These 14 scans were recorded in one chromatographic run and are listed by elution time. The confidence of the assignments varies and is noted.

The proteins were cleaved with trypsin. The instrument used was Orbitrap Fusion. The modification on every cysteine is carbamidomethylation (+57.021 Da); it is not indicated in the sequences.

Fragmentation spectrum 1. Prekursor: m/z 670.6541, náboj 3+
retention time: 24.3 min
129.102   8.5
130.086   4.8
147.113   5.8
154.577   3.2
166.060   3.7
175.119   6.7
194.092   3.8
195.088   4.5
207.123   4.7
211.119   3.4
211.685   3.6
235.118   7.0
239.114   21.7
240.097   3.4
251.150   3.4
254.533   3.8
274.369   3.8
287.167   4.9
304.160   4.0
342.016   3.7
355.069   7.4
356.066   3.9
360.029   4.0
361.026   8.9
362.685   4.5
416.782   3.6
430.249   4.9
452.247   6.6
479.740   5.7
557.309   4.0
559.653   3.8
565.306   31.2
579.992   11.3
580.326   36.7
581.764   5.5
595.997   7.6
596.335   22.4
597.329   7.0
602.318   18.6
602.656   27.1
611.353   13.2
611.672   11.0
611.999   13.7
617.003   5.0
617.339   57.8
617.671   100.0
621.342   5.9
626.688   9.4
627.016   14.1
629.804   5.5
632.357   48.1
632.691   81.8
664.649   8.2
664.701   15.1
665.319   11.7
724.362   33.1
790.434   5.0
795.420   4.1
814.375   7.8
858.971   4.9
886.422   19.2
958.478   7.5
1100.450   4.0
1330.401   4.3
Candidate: HTPHAYHAHPHPPPEER
Posterior probability: 90%
Competing matches: nothing close
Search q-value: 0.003
Observed mass: 2008.940 Da
Order not shown by the fragments: H1-T2, P3-H9, P10-H11, P12-E15
Fragment assignments: 724.362 [y6]; 239.114 [b2]; 886.422 [y15^2+]; 664.649 [precursor-H2O^3+]; 958.478 [y8]; 175.119 [y1]; 479.740 [y8^2+]; 362.685 [y6^2+]; 304.160 [y2]; 211.119 [a2]

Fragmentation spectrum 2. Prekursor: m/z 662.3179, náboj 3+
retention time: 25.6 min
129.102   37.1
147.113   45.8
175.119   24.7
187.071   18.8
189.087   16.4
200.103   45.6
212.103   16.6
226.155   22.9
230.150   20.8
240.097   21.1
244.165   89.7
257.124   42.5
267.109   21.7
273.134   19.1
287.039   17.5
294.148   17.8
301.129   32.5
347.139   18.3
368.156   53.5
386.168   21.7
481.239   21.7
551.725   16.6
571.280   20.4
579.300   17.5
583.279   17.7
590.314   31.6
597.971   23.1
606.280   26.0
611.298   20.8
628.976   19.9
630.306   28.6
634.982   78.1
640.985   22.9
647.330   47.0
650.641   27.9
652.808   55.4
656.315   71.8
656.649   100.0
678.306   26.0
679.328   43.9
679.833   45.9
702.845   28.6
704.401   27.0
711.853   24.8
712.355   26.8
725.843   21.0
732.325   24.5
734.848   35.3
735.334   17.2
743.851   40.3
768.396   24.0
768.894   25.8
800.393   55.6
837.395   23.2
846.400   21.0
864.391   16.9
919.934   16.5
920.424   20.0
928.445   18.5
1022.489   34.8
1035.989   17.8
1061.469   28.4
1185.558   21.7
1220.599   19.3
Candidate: EGAQLEHESEGGRTPLM[Oxidation]K
Posterior probability: 90%
Competing matches: nothing close
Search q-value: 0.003
Observed mass: 1983.932 Da
Order not shown by the fragments: A3-Q4, E8-L16
Fragment assignments: 656.649 [precursor-NH3^3+]; 656.315 [precursor-H2O^3+]; 800.393 [y14^2+]; 368.156 [b4-H2O]; 647.330 [y12-CH4SO^2+]; 679.833 [y12^2+ M+1]; 147.113 [y1]; 679.328 [y12^2+]; 257.124 [int GAQ]; 743.851 [y13^2+]; 129.102 [y1-H2O]; 734.848 [y13-H2O^2+]; 712.355 [y13-CH4SO^2+ M+1]; 768.894 [y14-CH4SO^2+ M+1]; 711.853 [y13-CH4SO^2+]; 732.325 [b14-H2O^2+]; 768.396 [y14-CH4SO^2+]; 837.395 [b16-H2O^2+]; 640.985 [precursor-CH4SO^3+]; 386.168 [b4]; 481.239 [b5-H2O]; 240.097 [b3-H2O]; 846.400 [b16^2+]; 230.150 [y2-CH4SO]; 1220.599 [y11]; 187.071 [b2]; 928.445 [y17^2+]; 294.148 [y2]; 735.334 [y13-NH3^2+]

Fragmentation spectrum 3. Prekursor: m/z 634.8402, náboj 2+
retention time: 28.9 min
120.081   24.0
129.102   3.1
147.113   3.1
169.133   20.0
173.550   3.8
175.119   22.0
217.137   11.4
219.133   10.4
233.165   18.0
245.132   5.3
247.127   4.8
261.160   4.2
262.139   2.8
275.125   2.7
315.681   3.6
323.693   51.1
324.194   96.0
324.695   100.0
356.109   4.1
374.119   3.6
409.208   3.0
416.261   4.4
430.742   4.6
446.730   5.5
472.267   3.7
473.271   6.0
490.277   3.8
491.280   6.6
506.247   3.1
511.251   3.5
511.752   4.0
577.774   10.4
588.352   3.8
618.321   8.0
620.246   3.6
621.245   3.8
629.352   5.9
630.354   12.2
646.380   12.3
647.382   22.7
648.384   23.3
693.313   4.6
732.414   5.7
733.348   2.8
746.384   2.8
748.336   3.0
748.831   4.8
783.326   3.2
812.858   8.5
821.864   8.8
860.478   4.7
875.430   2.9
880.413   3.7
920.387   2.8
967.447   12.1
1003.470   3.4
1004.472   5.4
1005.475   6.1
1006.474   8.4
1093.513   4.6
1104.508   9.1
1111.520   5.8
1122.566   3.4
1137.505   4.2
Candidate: HRPDLIQFDK
Posterior probability: 90%
Competing matches: nothing close
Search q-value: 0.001
Observed mass: 1267.666 Da
Order not shown by the fragments: H1-D4
Fragment assignments: 120.081 [imm(F)]; 732.414 [b6]; 860.478 [b7]; 430.742 [b7^2+]; 1122.566 [b9]; 129.102 [y1-H2O]; 147.113 [y1]; 506.247 [b4]; 409.208 [y3]; 262.139 [y2]

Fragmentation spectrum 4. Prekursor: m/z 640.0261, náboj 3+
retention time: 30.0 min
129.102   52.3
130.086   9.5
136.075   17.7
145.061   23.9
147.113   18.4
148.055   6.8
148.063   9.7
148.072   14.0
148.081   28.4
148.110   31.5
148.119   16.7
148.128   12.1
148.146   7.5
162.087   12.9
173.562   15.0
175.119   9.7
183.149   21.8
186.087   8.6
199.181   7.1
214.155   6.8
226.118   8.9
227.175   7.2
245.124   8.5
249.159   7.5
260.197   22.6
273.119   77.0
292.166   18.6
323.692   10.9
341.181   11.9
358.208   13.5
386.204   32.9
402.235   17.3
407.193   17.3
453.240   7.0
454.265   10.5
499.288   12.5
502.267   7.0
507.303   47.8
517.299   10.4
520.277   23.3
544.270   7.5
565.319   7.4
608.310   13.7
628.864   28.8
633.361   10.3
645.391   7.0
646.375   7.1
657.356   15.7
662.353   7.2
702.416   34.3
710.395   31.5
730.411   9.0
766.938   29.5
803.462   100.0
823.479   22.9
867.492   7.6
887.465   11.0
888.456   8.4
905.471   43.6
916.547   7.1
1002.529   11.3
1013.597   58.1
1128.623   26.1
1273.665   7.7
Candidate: SGQILYKDPITGKQELK
Posterior probability: 99%
Competing matches: nothing close
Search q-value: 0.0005
Observed mass: 1917.056 Da
Order not shown by the fragments: S1-G2, Q14-E15
Fragment assignments: 803.462 [y7]; 273.119 [b3]; 1013.597 [y9]; 129.102 [y1-H2O]; 507.303 [y9^2+]; 905.471 [b8]; 702.416 [y6]; 386.204 [b4]; 710.395 [y12^2+]; 766.938 [y13^2+]; 628.864 [y11^2+]; 1128.623 [y10]; 145.061 [b2]; 520.277 [int LYKD]; 823.479 [y14^2+]; 260.197 [y2]; 292.166 [int YK]; 147.113 [y1]; 136.075 [imm(Y)]; 407.193 [int YKD]; 402.235 [y7^2+]; 358.208 [a4]; 499.288 [b5]; 341.181 [int KDP]; 1002.529 [b9]; 887.465 [b8-H2O]; 454.265 [int KDPI]; 517.299 [y4]; 130.086 [y1-NH3]; 186.087 [int GQ]; 245.124 [a3]; 662.353 [b6]; 227.175 [int IL]; 916.547 [y8]; 199.181 [int IL-CO]; 645.391 [y5]; 453.240 [b8^2+]

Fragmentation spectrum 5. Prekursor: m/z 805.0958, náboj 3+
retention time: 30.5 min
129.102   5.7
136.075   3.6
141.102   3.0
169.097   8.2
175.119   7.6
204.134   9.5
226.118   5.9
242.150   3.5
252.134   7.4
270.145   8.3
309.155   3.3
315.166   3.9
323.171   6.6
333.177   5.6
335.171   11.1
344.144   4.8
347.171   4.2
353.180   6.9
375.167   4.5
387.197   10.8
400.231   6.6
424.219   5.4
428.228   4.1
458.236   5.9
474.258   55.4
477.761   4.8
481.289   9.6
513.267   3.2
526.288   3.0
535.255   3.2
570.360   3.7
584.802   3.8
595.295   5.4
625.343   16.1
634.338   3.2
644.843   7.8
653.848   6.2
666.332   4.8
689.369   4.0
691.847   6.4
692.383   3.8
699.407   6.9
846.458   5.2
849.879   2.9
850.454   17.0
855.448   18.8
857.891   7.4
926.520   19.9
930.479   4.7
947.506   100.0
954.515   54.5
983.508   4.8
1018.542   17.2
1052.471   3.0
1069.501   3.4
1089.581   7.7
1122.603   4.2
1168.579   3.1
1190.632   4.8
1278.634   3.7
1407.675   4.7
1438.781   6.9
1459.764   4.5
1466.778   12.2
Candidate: RQPVPGGYVPATTAAPPQPQPQR
Posterior probability: 99%
Competing matches: nothing close
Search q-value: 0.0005
Observed mass: 2412.266 Da
Order not shown by the fragments: R1-V4, P5-G7, P17-Q18, P19-Q20, P21-Q22
Fragment assignments: 947.506 [y8]; 474.258 [y8^2+]; 954.515 [b9]; 926.520 [a9]; 855.448 [b8]; 1018.542 [y9]; 850.454 [y7]; 625.343 [y5]; 1466.778 [b15]; 481.289 [b4]; 270.145 [int PAT]; 169.097 [int PA]; 1089.581 [y10]; 175.119 [y1]; 252.134 [int PAT-H2O]; 1438.781 [a15]; 323.171 [int PPQ]; 400.231 [y3]; 653.848 [b13-H2O^2+]; 226.118 [int QP]; 477.761 [b9^2+]; 1190.632 [y11]; 930.479 [y8-NH3]; 375.167 [int PGGY]; 1459.764 [y14]; 1122.603 [b11]; 428.228 [b8^2+]; 689.369 [b14-H2O^2+]; 692.383 [b7]; 136.075 [imm(Y)]; 513.267 [int PATTAA]; 141.102 [int PA-CO]; 526.288 [b10^2+]

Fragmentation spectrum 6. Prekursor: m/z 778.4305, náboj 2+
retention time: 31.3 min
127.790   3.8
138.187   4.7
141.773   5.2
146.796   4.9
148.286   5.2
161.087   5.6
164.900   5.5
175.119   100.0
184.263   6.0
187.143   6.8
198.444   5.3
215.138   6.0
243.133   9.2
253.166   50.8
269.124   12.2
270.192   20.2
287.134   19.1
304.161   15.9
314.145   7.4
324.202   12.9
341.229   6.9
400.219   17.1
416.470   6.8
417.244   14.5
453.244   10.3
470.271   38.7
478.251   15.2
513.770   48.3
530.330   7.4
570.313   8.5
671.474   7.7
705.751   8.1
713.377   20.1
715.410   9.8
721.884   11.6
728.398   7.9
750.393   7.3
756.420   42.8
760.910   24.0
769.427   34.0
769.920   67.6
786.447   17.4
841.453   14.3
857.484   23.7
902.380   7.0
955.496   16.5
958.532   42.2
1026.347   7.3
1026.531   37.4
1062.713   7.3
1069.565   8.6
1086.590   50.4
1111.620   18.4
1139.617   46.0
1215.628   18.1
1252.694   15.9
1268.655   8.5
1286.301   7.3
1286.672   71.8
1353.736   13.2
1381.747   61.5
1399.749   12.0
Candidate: LRAEQTAANALLER
Posterior probability: 99%
Competing matches: nothing close
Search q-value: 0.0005
Observed mass: 1554.846 Da
Order not shown by the fragments: none
Fragment assignments: 175.119 [y1]; 1286.672 [y12]; 769.920 [precursor-NH3^2+]; 1381.747 [b13]; 253.166 [b2-NH3]; 1086.590 [y10]; 513.770 [b10^2+]; 1139.617 [b11]; 958.532 [y9]; 470.271 [b4]; 1026.531 [b10]; 769.427 [precursor-H2O^2+]; 857.484 [y8]; 270.192 [b2]; 713.377 [y13-NH3^2+]; 287.134 [y2-NH3]; 1111.620 [a11]; 1215.628 [y11]; 786.447 [y7]; 400.219 [y3-NH3]; 955.496 [b9]; 1252.694 [b12]; 304.161 [y2]; 478.251 [b9^2+]; 417.244 [y3]; 841.453 [b8]; 324.202 [b3-NH3]; 721.884 [y13^2+]; 453.244 [b4-NH3]; 715.410 [y6]; 243.133 [int LE]; 1069.565 [y10-NH3]; 1268.655 [y12-H2O]; 570.313 [b11^2+]; 530.330 [y4]; 341.229 [b3]; 215.138 [int LE-CO]

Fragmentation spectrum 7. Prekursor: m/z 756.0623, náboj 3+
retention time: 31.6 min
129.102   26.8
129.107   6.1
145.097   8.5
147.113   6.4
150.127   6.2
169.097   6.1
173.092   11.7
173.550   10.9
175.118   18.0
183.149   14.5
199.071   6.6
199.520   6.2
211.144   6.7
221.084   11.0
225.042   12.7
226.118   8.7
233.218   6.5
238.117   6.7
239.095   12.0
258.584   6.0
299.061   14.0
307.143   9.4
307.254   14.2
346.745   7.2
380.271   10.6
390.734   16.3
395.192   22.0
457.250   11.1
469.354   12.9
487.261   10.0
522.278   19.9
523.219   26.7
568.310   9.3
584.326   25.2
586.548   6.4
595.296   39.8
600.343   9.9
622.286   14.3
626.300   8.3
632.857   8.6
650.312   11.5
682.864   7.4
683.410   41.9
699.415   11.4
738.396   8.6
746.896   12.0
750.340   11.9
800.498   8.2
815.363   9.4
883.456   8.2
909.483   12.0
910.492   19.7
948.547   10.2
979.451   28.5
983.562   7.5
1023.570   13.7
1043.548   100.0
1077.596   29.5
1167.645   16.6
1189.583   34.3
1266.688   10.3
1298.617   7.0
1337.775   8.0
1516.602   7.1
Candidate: LSVKPSAPPAEPLTQQVSECK
Posterior probability: 99%
Competing matches: nothing close
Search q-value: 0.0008
Observed mass: 2265.165 Da
Order not shown by the fragments: L1-A7, P9-A10, P12-L13, T14-Q15, S18-E19
Fragment assignments: 683.410 [b7]; 595.296 [y10^2+]; 1189.583 [y10]; 1077.596 [b11]; 979.451 [y8]; 129.102 [y1-H2O]; 523.219 [y4]; 395.192 [int PPAE]; 390.734 [b8^2+]; 622.286 [y5]; 750.340 [y6]; 948.547 [b10]; 307.143 [y2]; 568.310 [int PLTQQ]; 147.113 [y1]
Apparently also in the isolation window: ESEPSGGGIVLSPQR, 2+, precursor 756.89. Ions: 175.118 [y1]; 487.261 [y4]; 600.343 [y5]; 699.415 [y6]; 983.562 [y10]; 1167.645 [y12]

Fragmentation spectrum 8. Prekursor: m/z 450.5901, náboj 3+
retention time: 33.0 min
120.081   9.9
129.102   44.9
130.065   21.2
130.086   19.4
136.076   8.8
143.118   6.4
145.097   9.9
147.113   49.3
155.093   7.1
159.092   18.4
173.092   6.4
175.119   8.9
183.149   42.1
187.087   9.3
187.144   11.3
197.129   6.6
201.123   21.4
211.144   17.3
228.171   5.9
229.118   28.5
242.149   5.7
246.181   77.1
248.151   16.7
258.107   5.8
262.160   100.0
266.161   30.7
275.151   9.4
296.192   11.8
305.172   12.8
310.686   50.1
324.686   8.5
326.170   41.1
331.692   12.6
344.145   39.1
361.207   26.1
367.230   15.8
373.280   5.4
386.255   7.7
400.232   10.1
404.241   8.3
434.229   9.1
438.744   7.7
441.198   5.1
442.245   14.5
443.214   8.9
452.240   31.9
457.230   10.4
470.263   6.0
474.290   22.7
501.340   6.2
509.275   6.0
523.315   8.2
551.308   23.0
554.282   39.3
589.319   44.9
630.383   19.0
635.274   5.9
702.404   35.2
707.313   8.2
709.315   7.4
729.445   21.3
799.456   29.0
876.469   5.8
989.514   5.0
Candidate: HKWVPLDIDVK
Posterior probability: 99%
Competing matches: nothing close
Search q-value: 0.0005
Observed mass: 1348.748 Da
Order not shown by the fragments: H1-K2
Fragment assignments: 246.181 [y2]; 147.113 [y1]; 129.102 [y1-H2O]; 589.319 [y5]; 326.170 [int PLD]; 554.282 [int PLDID]; 344.145 [int DID]; 702.404 [y6]; 452.240 [b3]; 266.161 [b2]; 799.456 [y7]; 361.207 [y3]; 551.308 [b4]; 474.290 [y4]; 130.086 [y1-NH3]; 159.092 [imm(W)]; 248.151 [b2-H2O]; 457.230 [int LDID]; 400.232 [y7^2+]; 434.229 [b3-H2O]; 443.214 [int DIDV]; 324.686 [b5^2+]; 523.315 [a4]; 438.744 [b7^2+]; 228.171 [y2-H2O]; 876.469 [b7]

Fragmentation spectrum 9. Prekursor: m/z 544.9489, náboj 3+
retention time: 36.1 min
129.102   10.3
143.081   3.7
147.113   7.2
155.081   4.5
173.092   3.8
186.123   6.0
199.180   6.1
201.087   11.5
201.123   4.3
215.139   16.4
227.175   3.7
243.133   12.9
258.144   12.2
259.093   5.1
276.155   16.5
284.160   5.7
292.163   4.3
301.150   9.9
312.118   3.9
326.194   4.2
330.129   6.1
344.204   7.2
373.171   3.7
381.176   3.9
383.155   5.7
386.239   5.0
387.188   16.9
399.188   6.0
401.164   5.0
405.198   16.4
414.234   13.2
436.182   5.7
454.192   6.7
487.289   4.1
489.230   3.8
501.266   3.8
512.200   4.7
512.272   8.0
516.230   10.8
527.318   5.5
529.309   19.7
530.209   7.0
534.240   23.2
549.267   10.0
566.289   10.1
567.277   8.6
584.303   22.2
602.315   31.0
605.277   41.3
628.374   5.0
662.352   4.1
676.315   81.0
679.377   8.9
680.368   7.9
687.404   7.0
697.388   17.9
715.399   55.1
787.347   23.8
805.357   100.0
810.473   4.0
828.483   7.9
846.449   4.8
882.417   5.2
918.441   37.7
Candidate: GKDISTIIEAAEEEK
Posterior probability: 99%
Competing matches: nothing close
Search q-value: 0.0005
Observed mass: 1631.825 Da
Order not shown by the fragments: G1-K2
Fragment assignments: 805.357 [y7]; 676.315 [y6]; 715.399 [b7]; 605.277 [y5]; 918.441 [y8]; 602.315 [b6]; 787.347 [y7-H2O]; 534.240 [y4]; 584.303 [b6-H2O]; 697.388 [b7-H2O]; 387.188 [y3-H2O]; 276.155 [y2]; 405.198 [y3]; 215.139 [int TI]; 414.234 [b4]; 243.133 [int IE]; 258.144 [y2-H2O]; 201.087 [int EA]; 516.230 [y4-H2O]; 129.102 [y1-H2O]; 301.150 [b3]; 828.483 [b8]; 147.113 [y1]; 687.404 [a7]; 199.180 [int II-CO]; 330.129 [int AEE]; 186.123 [b2]; 259.093 [int EE]; 401.164 [int EAAE]; 386.239 [a4]; 201.123 [int IS]; 810.473 [b8-H2O]; 312.118 [int AEE-H2O]; 501.266 [b5]; 173.092 [int EA-CO]; 227.175 [int II]; 143.081 [int AA]

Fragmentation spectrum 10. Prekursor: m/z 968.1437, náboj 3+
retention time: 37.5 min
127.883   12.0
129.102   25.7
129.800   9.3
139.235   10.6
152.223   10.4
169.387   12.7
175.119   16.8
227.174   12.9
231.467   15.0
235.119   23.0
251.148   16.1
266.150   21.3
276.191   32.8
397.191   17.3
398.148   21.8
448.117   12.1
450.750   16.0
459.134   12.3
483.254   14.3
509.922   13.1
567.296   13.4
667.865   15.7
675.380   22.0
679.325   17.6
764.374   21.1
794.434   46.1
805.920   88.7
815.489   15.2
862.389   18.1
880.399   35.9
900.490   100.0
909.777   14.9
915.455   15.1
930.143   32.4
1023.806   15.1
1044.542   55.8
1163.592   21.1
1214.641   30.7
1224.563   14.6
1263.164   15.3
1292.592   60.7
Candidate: HEMPAINSPVSEPVAM[Oxidation]GLGSPGAGPAGSLR
Posterior probability: 60%
Competing matches: nothing close
Observed mass: 2901.409 Da
Fragment assignments: 805.920 [y18^2+]; 1292.592 [b12]; 880.399 [b8]; 398.148 [b3]; 862.389 [b8-H2O]; 679.325 [b6]; 397.191 [b7^2+]; 175.119 [y1]; 483.254 [int PAINS]

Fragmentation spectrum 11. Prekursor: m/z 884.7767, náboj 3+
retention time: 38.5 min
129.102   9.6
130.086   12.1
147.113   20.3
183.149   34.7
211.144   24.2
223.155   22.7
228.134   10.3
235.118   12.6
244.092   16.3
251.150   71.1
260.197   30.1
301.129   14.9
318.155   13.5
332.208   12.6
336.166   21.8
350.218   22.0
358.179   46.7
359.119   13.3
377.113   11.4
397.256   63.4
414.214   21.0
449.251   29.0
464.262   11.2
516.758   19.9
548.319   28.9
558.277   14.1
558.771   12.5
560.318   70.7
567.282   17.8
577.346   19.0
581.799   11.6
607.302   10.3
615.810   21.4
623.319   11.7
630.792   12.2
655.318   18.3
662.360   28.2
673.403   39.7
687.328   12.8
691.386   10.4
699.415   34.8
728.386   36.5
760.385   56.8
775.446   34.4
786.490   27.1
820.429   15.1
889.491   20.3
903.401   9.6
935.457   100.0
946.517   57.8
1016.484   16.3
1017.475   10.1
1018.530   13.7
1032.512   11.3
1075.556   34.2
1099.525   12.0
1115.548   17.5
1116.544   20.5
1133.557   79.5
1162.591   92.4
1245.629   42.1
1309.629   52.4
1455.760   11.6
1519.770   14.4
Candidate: TPHLVNLNEDPLM[Oxidation]SECLLYHIK
Posterior probability: 99%
Competing matches: nothing close
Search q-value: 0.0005
Observed mass: 2651.308 Da
Order not shown by the fragments: T1-H3
Fragment assignments: 1162.591 [y9]; 1133.557 [b10]; 251.150 [int HL]; 560.318 [y4]; 397.256 [y3]; 946.517 [y7]; 760.385 [y12^2+]; 1309.629 [y10]; 358.179 [int PLM[Oxidation]]; 1245.629 [y10-CH4SO]; 673.403 [y5]; 728.386 [y12-CH4SO^2+]; 183.149 [int PL-CO]; 775.446 [b7]; 1075.556 [y8]; 260.197 [y2]; 449.251 [b4]; 548.319 [b5]; 662.360 [b6]; 786.490 [y6]; 211.144 [int PL]; 223.155 [int HL-CO]; 350.218 [int HLV]; 336.166 [b3]; 615.810 [b11^2+]; 414.214 [int LYH]; 1116.544 [b10-H2O M+1]; 889.491 [b8]; 147.113 [y1]; 655.318 [y10^2+]; 567.282 [b10^2+]; 1115.548 [b10-H2O]; 244.092 [int NE]; 301.129 [int YH]; 1519.770 [y12]; 558.277 [b10-H2O^2+]; 1018.530 [b9]; 318.155 [b3-H2O]; 359.119 [int NED]; 235.118 [int PH]; 558.771 [b10-NH3^2+]; 130.086 [y1-NH3]; 623.319 [y10-CH4SO^2+]; 581.799 [y9^2+]; 1455.760 [y12-CH4SO]; 377.113 [int SEC]; 464.262 [int HLVN]; 607.302 [b11-NH3^2+]; 228.134 [int NL]; 129.102 [y1-H2O]

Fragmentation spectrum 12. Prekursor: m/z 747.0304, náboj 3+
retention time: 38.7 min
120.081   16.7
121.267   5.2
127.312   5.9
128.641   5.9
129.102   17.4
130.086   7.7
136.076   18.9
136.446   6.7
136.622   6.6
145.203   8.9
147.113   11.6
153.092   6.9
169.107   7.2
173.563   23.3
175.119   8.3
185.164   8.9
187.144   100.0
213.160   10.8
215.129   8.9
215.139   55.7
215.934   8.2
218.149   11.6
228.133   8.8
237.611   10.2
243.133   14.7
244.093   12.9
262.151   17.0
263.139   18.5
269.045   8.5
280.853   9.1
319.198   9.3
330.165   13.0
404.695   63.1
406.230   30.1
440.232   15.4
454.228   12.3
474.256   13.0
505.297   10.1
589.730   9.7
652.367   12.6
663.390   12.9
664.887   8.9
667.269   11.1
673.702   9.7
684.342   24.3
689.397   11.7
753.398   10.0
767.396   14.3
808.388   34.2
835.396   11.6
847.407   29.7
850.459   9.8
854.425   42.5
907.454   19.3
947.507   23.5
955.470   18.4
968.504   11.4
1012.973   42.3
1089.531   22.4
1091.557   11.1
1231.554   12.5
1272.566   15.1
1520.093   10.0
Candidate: TLDQLERDDGELSDFVSTAK
Posterior probability: 99%
Competing matches: nothing close
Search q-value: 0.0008
Observed mass: 2238.069 Da
Order not shown by the fragments: T1-L2, Q4-E11
Fragment assignments: 187.144 [a2]; 215.139 [b2]; 854.425 [y8]; 1012.973 [y18^2+]; 406.230 [y4]; 129.102 [y1-H2O]; 120.081 [imm(F)]; 1272.566 [b11]; 767.396 [y7]; 330.165 [b3]; 652.367 [y6]; 218.149 [y2]; 147.113 [y1]; 505.297 [y5]; 319.198 [y3]; 130.086 [y1-NH3]

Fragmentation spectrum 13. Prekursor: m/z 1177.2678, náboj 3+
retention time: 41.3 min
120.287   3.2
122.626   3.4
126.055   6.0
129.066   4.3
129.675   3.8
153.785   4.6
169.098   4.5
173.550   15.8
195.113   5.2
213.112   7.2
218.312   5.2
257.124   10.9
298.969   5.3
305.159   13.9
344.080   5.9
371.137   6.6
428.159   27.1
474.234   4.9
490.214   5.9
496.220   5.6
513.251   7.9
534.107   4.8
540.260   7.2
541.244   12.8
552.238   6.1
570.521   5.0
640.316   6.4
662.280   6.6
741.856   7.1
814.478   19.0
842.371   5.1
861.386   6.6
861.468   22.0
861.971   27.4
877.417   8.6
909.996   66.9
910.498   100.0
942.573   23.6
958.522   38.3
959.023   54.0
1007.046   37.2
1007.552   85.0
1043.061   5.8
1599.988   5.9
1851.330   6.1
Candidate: QQMGLVSGFGPDTGAAPPPPPVNAWDKPISQTLR
Posterior probability: 60%
Competing matches: nothing close
Observed mass: 3528.782 Da
Fragment assignments: 910.498 [y16^2+ M+1]; 1007.552 [y18^2+ M+1]; 909.996 [y16^2+]; 959.023 [y17^2+ M+1]; 958.522 [y17^2+]; 1007.046 [y18^2+]; 861.971 [y15^2+ M+1]; 428.159 [b4-NH3]; 942.573 [y8]; 861.468 [y15^2+]; 814.478 [y7]; 541.244 [b5-NH3]; 257.124 [b2]; 540.260 [b5-H2O]; 371.137 [b3-NH3]; 640.316 [b6-NH3]

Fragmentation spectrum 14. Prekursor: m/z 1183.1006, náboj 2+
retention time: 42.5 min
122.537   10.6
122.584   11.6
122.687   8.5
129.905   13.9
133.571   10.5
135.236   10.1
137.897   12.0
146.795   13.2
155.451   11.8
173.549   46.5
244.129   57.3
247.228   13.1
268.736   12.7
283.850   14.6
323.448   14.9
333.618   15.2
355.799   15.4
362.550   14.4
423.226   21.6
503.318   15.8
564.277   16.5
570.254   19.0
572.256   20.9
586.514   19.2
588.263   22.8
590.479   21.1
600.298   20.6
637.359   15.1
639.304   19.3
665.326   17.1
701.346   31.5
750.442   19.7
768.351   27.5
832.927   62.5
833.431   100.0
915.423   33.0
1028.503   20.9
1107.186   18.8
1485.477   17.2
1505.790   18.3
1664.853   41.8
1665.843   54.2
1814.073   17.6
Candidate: SGVLDGATPPVETIIFENTNYK
Posterior probability: 90%
Competing matches: nothing close
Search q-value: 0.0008
Observed mass: 2364.187 Da
Order not shown by the fragments: S1-V3, L4-A7, P9-I14, N18-K22
Fragment assignments: 833.431 [y14^2+ M+1]; 832.927 [y14^2+]; 244.129 [b3]; 1665.843 [y14 M+1]; 1664.853 [y14]; 915.423 [y7]; 701.346 [b8]; 768.351 [y6]; 423.226 [int PPVE]; 1028.503 [y8]; 600.298 [b7]; 639.304 [y5]; 637.359 [int PPVETI]